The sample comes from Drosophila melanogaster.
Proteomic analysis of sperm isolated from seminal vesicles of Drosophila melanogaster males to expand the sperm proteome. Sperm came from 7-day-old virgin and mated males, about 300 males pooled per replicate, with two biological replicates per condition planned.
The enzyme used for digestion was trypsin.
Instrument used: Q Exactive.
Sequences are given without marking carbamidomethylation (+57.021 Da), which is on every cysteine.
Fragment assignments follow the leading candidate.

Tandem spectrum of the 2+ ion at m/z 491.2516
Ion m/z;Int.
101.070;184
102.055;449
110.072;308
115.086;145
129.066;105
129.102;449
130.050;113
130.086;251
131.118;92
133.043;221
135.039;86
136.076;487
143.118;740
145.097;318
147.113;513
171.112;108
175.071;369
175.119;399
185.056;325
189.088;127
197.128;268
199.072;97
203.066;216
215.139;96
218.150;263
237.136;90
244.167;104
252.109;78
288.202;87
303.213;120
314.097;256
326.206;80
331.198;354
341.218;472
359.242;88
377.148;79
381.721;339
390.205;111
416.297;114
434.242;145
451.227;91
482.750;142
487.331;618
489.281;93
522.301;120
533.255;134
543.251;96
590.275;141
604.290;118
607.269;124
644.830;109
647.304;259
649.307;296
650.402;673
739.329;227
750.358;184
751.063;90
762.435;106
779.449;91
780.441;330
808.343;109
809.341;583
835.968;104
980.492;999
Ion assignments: [(147.113, "y1"), (303.213, "y2"), (416.297, "y3"), (487.331, "y4"), (244.167, "y4++"), (650.402, "y5"), (779.449, "y6"), (203.066, "b2"), (129.102, "y1-H2O"), (130.086, "y1-NH3"), (185.056, "b2-H2O"), (314.097, "b3-H2O"), (175.071, "a2"), (102.055, "immonium E"), (136.076, "immonium Y")]
Ranking:
1. DSEYALRK (99%)
Chemical formula: C42H68N12O15 | Monoisotopic mass: 980.4927 Da | Bonds covered: 6 of 7 | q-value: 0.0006 | Protein match: Male fertility factor kl3 (kl-3, A8Y5B7) | Residues: 1813-1820 | Precursor neutral mass: 980.489 Da